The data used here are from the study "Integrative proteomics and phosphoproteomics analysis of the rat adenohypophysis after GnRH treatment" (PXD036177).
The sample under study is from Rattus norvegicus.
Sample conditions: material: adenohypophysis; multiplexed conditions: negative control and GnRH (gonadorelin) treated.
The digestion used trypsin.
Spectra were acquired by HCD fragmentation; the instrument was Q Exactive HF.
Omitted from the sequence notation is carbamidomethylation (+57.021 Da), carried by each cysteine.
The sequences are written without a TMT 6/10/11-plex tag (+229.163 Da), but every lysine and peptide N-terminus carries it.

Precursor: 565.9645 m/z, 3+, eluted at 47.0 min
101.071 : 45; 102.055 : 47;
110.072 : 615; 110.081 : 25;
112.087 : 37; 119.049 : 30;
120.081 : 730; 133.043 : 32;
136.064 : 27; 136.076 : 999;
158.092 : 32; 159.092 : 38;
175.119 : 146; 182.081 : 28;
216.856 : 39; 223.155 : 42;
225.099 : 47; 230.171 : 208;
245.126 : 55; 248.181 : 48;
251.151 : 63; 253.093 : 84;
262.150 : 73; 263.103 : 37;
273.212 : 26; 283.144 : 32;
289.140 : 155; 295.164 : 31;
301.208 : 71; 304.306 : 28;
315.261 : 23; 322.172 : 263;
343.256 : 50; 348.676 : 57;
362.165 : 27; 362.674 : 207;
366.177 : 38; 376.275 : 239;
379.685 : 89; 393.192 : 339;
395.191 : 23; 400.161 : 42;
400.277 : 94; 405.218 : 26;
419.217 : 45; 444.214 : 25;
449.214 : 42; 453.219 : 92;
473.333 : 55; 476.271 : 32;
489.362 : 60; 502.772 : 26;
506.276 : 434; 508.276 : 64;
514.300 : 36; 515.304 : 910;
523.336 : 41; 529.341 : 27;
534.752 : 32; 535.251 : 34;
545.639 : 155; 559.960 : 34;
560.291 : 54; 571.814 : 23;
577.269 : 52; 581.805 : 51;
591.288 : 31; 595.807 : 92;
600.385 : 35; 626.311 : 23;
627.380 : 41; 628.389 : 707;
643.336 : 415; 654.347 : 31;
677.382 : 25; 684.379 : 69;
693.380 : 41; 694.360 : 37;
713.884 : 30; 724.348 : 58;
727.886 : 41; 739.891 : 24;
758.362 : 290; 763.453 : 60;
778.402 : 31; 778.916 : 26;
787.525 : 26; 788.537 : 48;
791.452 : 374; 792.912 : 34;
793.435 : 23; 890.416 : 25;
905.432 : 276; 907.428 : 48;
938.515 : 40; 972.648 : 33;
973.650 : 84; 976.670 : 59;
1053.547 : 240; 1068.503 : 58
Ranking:
1) AVDLYFDHLMSR - 0.99
PTMs: only the fixed ones; Order taken from the database: none
Peak assignments: 110.072 (H immonium) | 112.087 (R-NH3 immonium) | 120.081 (F immonium) | 136.076 (Y immonium) | 158.092 (y1-NH3+) | 175.119 (y1+) | 223.155 (int. HL-CO) | 225.099 (int. DH-CO) | 230.171 (cleaved tag) | 245.126 (y2-NH3+) | 251.151 (int. HL) | 253.093 (int. DH) | 262.150 (y2+) | 263.103 (int. FD) | 273.212 (a1+) | 301.208 (b1+) | 322.172 (y5++) | 366.177 (int. DHL) | 379.685 (y6++) | 393.192 (y3+) | 400.161 (int. FDH) | 400.277 (b2+) | 444.214 (y7-H2O++) | 453.219 (y7++) | 506.276 (y4+) | 515.304 (b3+) | 534.752 (y8++) | 535.251 (y8++ 13C) | 559.960 (prec-H2O+++) | 560.291 (prec-NH3+++) | 591.288 (y9++) | 595.807 (b8++) | 626.311 (y5-NH3+) | 628.389 (b4+) | 643.336 (y5+) | 758.362 (y6+) | 763.453 (a5+) | 791.452 (b5+) | 905.432 (y7+) | 938.515 (b6+) | 1053.547 (b7+) | 1068.503 (y8+)